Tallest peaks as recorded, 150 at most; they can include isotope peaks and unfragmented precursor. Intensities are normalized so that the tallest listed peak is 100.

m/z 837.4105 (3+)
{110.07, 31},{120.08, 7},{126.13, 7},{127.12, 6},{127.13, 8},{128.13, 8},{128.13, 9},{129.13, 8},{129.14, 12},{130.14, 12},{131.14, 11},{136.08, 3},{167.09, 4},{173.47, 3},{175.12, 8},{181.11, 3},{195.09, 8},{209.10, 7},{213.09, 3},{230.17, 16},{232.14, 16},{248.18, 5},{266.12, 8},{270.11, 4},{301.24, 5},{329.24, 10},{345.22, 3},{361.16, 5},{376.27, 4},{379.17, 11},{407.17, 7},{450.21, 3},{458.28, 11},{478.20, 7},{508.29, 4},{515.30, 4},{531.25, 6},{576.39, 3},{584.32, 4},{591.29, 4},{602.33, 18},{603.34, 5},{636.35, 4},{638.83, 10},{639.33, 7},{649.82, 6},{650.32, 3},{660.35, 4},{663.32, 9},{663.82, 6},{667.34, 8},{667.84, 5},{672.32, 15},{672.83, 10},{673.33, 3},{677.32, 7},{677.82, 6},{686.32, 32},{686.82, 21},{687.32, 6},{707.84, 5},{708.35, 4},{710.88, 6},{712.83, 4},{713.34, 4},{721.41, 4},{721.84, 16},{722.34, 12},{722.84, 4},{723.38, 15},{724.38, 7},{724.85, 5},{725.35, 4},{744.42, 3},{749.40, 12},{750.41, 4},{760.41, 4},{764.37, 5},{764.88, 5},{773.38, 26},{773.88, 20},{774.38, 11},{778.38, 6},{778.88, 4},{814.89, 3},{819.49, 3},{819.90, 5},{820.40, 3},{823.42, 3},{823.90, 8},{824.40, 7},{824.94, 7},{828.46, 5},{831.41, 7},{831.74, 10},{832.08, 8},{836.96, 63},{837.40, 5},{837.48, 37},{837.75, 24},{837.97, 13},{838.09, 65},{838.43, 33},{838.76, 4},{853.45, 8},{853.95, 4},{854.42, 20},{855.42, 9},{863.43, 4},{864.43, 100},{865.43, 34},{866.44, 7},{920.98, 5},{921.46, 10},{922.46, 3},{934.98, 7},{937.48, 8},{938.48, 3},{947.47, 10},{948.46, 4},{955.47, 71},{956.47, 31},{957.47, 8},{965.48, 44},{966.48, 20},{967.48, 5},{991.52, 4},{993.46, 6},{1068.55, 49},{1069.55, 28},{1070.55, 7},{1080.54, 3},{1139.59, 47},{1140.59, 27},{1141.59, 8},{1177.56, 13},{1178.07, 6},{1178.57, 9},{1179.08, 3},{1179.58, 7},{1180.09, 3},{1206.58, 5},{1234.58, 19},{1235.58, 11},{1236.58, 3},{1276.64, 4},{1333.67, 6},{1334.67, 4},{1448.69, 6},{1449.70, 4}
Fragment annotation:
175.12	y1 +R
232.14	y2 +G
345.22	y3 +L
508.29	y4 +Y
636.35	y5 +Q
723.38	y6 +S
854.42	y7 +M
955.47	y8 +T
1068.55	y9 +I
1139.59	y10 +A
1276.64	y11 +H
638.83	y11²⁺
1333.67	y12 +G
667.34	y12²⁺
1448.69	y13 +N[Deamidated]
724.85	y13²⁺
773.38	y14²⁺ +P
823.90	y15²⁺ +T
329.24	b1 +[TMT6plex]-V
458.28	b2 +E
515.30	b3 +G
602.33	b4 +S
749.40	b5 +F
864.43	b6 +D
965.48	b7 +T
1177.56	b9 +PN[Deamidated]
1234.58	b10 +G
686.32	b11²⁺ +H
721.84	b12²⁺ +A
778.38	b13²⁺ +I
764.37	y14-H2O²⁺
814.89	y15-H2O²⁺
584.32	b4-H2O
947.47	b7-H2O
677.32	b11-H2O²⁺
712.83	b12-H2O²⁺
819.90	b14-H2O²⁺
993.46	b17-NH3²⁺
301.24	a1
721.41	a5
937.48	a7
1206.58	a10
831.41	prec-H2O³⁺
167.09	internal-GH-CO
181.11	internal-HA-CO
195.09	internal-GH
209.10	internal-HA
213.09	internal-PN[Deamidated]
266.12	internal-GHA
270.11	internal-PN[Deamidated]G
407.17	internal-PN[Deamidated]GH
478.20	internal-PN[Deamidated]GHA
591.29	internal-PN[Deamidated]GHAI
110.07	imm H
120.08	imm F
136.08	imm Y
230.17	intact tag
126.13	reporter
127.12	reporter
127.13	reporter
128.13	reporter
128.13	reporter
129.13	reporter
129.14	reporter
130.14	reporter
131.14	reporter
603.34	b4+i
639.33	y11²⁺+i
667.84	y12²⁺+i
677.82	b11-H2O²⁺+i
686.82	b11²⁺+i
687.32	b11²⁺+2i
713.34	b12-H2O²⁺+i
722.34	b12²⁺+i
722.84	b12²⁺+2i
724.38	y6+i
750.41	b5+i
764.88	y14-H2O²⁺+i
773.88	y14²⁺+i
774.38	y14²⁺+2i
778.88	b13²⁺+i
820.40	b14-H2O²⁺+i
824.40	y15²⁺+i
831.74	prec-H2O³⁺+i
832.08	prec-H2O³⁺+2i
855.42	y7+i
865.43	b6+i
866.44	b6+2i
938.48	a7+i
948.46	b7-H2O+i
956.47	y8+i
957.47	y8+2i
966.48	b7+i
967.48	b7+2i
1069.55	y9+i
1070.55	y9+2i
1140.59	y10+i
1141.59	y10+2i
1178.57	b9+i
1179.58	b9+2i
1235.58	b10+i
1236.58	b10+2i
1334.67	y12+i
1449.70	y13+i
Candidates:
1. [TMT6plex]-VEGSFDTPN[Deamidated]GHAITMSQYLGR (high, 99%)
Precursor error: -0.5 ppm | Share of listed intensity explained: 74% | Bond coverage: 20 of 20 | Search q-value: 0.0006 | Measured neutral mass: 2509.210 Da

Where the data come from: The sample is from Thermochaetoides thermophila. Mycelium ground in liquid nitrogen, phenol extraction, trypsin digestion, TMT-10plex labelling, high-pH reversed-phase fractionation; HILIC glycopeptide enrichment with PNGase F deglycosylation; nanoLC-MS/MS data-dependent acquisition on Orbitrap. enzyme=trypsin. Which instrument and fragmentation? Q Exactive Plus and HCD.